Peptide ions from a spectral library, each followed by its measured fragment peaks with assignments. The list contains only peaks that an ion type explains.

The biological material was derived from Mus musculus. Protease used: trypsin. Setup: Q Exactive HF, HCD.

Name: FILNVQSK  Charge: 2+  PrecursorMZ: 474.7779
120.080 1.00 = immonium F
129.102 0.15 = y1-H2O
130.086 0.07 = y1-NH3
147.112 0.10 = y1
186.123 0.04 = internal NV-CO
198.086 0.01 = internal QS-H2O
199.180 0.03 = internal IL-CO
200.138 0.01 = internal LN-CO
214.118 0.03 = internal NV
216.097 0.02 = internal QS
216.133 0.02 = y2-H2O
227.174 0.02 = internal IL
228.133 0.24 = internal LN
233.163 0.91 = a2
234.144 0.09 = y2
261.158 0.17 = b2
315.164 0.02 = internal VQS
327.201 0.09 = internal LNV
341.217 0.02 = internal ILN
342.176 0.04 = internal NVQ
344.192 0.08 = y3-H2O
345.174 0.10 = y3-NH3
362.202 0.14 = y3
429.209 0.01 = internal NVQS
440.286 0.01 = internal ILNV
443.260 0.02 = y4-H2O
455.258 0.04 = internal LNVQ
461.270 0.12 = y4
558.286 0.03 = y5-NH3
575.313 0.21 = y5
670.388 0.02 = y6-H2O
671.373 0.03 = y6-NH3
688.396 0.71 = y6
801.480 0.07 = y7
Conf.: confident

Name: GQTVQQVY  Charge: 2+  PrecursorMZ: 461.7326
136.075 1.00 = immonium Y
158.091 0.09 = a2
169.060 0.17 = b2-NH3
182.080 0.75 = y1
186.086 0.31 = b2
269.123 0.20 = b3-H2O
281.148 0.10 = y2
287.134 0.18 = b3
356.193 0.10 = internal VQQ
368.191 0.18 = b4-H2O
386.200 0.07 = b4
496.248 0.10 = b5-H2O
624.308 0.08 = b6-H2O
Conf.: confident